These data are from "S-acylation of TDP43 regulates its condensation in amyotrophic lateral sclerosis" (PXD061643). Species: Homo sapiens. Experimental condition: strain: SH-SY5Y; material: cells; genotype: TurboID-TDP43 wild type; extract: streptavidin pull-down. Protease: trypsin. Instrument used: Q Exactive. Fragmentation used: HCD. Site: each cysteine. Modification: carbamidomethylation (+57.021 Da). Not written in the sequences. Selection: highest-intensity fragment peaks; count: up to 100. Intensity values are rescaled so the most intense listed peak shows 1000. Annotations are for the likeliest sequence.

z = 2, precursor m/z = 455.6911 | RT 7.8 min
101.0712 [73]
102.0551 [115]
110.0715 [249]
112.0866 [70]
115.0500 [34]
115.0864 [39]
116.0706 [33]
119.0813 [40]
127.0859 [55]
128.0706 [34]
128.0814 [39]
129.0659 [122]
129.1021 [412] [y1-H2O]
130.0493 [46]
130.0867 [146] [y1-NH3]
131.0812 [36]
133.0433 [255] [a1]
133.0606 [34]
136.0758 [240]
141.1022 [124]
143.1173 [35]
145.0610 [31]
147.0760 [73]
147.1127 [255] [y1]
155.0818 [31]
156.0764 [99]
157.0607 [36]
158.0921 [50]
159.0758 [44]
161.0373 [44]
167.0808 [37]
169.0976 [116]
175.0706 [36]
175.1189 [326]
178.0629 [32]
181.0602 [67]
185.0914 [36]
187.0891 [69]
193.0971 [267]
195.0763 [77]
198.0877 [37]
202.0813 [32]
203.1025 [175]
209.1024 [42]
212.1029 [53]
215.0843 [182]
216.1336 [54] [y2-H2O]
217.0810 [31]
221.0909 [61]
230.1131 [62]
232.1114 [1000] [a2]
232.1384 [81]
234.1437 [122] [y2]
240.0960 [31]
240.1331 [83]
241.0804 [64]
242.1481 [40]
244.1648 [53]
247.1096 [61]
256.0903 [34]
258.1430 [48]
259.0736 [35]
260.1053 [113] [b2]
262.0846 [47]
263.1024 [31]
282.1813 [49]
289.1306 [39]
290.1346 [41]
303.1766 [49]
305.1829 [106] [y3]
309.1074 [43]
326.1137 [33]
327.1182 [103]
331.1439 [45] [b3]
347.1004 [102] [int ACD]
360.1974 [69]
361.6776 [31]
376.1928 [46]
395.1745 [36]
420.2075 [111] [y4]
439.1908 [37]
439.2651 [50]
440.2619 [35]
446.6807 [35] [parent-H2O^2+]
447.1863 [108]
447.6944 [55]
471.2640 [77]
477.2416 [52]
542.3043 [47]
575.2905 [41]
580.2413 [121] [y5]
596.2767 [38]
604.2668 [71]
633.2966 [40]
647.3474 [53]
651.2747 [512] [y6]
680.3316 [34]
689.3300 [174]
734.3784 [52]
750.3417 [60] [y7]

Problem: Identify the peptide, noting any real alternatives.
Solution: CVACDASK (prob. 99%)